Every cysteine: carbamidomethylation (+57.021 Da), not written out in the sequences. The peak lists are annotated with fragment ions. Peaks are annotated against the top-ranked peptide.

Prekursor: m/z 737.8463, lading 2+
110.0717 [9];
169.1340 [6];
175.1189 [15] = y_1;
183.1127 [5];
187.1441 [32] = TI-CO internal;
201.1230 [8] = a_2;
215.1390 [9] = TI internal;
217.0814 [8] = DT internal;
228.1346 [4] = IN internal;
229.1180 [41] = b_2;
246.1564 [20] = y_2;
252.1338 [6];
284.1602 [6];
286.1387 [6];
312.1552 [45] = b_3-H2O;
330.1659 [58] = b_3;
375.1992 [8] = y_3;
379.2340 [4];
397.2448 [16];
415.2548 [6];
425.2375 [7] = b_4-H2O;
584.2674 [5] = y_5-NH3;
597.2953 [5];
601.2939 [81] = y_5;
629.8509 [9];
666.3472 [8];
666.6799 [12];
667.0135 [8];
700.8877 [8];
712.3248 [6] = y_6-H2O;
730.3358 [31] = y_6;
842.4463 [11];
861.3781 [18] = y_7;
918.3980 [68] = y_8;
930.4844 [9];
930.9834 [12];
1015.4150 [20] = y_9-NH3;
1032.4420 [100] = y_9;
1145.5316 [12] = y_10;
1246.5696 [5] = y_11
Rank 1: LDTINGMEPEEAR (confidence 99%)
Modifications: none; Precursor mass error: +0.7 ppm; Backbone bonds with an ion: 10 of 12; Species: Frankia alni; Order not fixed by the main ion series: L1-D2, P9-E10

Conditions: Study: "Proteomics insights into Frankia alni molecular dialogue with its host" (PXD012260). Material from Frankia alni ACN14a was analysed. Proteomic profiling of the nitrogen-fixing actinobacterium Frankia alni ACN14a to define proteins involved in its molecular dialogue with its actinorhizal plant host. Experimental condition: strain: ACN14a. Protease for the digest: trypsin. Acquisition was done on Q Exactive.